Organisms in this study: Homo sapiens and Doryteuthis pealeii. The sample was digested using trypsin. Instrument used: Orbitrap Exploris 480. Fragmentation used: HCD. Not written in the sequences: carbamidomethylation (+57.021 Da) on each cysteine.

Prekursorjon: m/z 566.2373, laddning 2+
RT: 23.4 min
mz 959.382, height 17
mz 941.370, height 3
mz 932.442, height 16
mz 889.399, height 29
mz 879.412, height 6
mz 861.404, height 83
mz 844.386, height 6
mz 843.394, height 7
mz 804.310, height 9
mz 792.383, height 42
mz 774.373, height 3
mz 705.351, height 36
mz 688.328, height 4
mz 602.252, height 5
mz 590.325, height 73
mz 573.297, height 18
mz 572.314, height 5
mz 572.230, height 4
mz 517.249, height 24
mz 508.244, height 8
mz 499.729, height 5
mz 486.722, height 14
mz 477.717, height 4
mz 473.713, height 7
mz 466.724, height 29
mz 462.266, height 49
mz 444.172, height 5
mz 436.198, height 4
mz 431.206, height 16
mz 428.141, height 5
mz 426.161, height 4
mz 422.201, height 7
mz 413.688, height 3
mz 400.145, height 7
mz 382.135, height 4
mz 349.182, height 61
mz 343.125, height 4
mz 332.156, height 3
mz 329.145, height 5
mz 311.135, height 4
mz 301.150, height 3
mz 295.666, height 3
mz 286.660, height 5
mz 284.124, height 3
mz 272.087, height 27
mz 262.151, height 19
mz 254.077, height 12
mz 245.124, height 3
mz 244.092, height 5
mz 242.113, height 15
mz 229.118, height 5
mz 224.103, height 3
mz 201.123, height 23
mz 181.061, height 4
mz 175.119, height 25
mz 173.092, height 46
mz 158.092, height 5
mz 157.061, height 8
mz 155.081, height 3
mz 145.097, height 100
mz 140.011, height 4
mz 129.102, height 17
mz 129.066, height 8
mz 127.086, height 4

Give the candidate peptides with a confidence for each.
TAS(ph)SDQLSSR
Estimated probability: 99%
Could also be: none found

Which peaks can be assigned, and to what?
- a2, 145.097
- b2-H2O, 155.081
- y1-NH3, 158.092
- b2, 173.092
- y1, 175.119
- internal-LS, 201.123
- b3-H3PO4, 242.113
- internal-DQ, 244.092
- y2-NH3, 245.124
- y2, 262.151
- y5-H2O(2+), 286.660
- y5(2+), 295.666
- b4-H3PO4, 329.145
- y3-NH3, 332.156
- y3, 349.182
- y8-H3PO4(2+), 431.206
- b5-H3PO4, 444.172
- y4, 462.266
- y9-H3PO4(2+), 466.724
- p-H3PO4(2+), 517.249
- b6-H3PO4, 572.230
- y5-H2O, 572.314
- y5-NH3, 573.297
- y5, 590.325
- y6-NH3, 688.328
- y6, 705.351
- y7-H2O, 774.373
- y7, 792.383
- y8-H3PO4, 861.404
- y9-H3PO4, 932.442
- y8-H2O, 941.370
- y8, 959.382

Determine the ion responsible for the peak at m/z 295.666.
The peak at m/z 295.666 is assigned to y5(2+), which represents the last 5 residues (QLSSR), charge 2+.

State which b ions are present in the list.
b2.

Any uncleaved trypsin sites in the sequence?
It has none.

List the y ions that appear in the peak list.
y1, y2, y3, y4, y5, y6, y7 and y8.